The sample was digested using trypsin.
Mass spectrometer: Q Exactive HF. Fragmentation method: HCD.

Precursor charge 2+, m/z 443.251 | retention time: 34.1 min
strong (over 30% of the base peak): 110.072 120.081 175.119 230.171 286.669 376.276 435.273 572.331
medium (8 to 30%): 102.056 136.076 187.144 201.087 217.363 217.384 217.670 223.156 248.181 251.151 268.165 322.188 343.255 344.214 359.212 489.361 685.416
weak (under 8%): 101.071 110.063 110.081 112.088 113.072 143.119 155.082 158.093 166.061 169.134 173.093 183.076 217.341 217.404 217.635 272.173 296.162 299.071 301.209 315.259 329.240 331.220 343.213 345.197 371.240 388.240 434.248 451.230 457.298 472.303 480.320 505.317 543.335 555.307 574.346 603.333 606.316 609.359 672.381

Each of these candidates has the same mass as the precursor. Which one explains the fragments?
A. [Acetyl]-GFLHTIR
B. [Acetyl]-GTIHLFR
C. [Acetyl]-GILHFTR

Selected: B, [Acetyl]-GTIHLFR.

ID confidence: very likely
Annotation: 110.07 Imm-H, 112.09 Imm-R-NH3, 120.08 Imm-F, 158.09 y1-NH3, 173.09 a2, 175.12 y1, 183.08 b2-H2O, 201.09 b2, 223.16 internal IH-CO, 251.15 internal IH, 286.67 y4++, 296.16 b3-H2O, 322.19 y2, 343.21 y5++, 434.25 prec-H2O++, 435.27 y3, 451.23 b4, 555.31 y4-NH3, 572.33 y4, 685.42 y5